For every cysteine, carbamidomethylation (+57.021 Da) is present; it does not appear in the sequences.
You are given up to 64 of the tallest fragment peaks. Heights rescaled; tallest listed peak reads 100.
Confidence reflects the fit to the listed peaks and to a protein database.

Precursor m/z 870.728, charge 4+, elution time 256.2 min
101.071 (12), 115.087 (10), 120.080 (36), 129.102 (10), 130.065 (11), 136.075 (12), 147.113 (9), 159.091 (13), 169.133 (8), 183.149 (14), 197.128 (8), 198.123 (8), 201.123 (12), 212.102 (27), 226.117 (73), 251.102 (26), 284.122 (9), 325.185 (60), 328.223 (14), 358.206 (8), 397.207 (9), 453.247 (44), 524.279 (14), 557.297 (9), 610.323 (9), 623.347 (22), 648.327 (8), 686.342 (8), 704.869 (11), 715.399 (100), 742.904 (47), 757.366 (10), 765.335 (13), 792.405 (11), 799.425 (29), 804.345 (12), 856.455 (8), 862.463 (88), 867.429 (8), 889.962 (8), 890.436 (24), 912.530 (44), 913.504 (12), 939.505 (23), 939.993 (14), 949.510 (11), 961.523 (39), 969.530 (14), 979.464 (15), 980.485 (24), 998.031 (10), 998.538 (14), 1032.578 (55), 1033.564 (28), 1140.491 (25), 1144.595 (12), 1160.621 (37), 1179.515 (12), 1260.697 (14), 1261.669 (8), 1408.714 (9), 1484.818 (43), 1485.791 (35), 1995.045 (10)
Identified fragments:
* 715.399 = y7
* 862.463 = y8
* 226.117 = internal PQ
* 325.185 = internal VPQ
* 1032.578 = y10
* 742.904 = y14^2
* 912.530 = b8
* 1484.818 = y14
* 961.523 = y9
* 1160.621 = y11
* 120.080 = Imm-F
* 799.425 = b7
* 939.505 = b19-H2O^2
* 623.347 = internal PQVQAV
* 998.538 = b20^2+i
* 524.279 = internal PQVQA
* 969.530 = b9
* 939.993 = b19-NH3^2
* 201.123 = internal LS
* 101.071 = Imm-Q
* 704.869 = b14^2
* 998.031 = b20^2
* 1995.045 = b20
* 129.102 = y1-H2O
* 397.207 = internal IGPE
* 147.113 = y1
* 284.122 = internal GPE
* 1408.714 = b14
* 686.342 = b6
* 889.962 = b18-H2O^2
* 197.128 = internal VP
* 358.206 = y7^2
* 169.133 = internal VP-CO
* 198.123 = internal PQ-CO
Proposed peptide: IKQDSNLIGPEGGVLSSTVVPQVQAVFPEGALTK isolated at M+1 (very likely)
Mods: none; Calculated monoisotopic mass: 3477.8719 Da; Matched intensity: 65%; Taxon: Homo sapiens; Order not fixed by the main ion series: I1-N6, P10-V14, L15-V20, P21-V23, P28-T33

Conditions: The sample under study is from Homo sapiens. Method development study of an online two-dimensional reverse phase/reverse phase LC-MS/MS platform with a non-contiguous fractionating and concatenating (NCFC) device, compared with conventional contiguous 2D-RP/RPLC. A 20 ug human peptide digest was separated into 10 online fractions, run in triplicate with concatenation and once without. Conditions of this sample: fraction: 04. The protein sample was treated with trypsin for digestion. The method of fragmentation was HCD.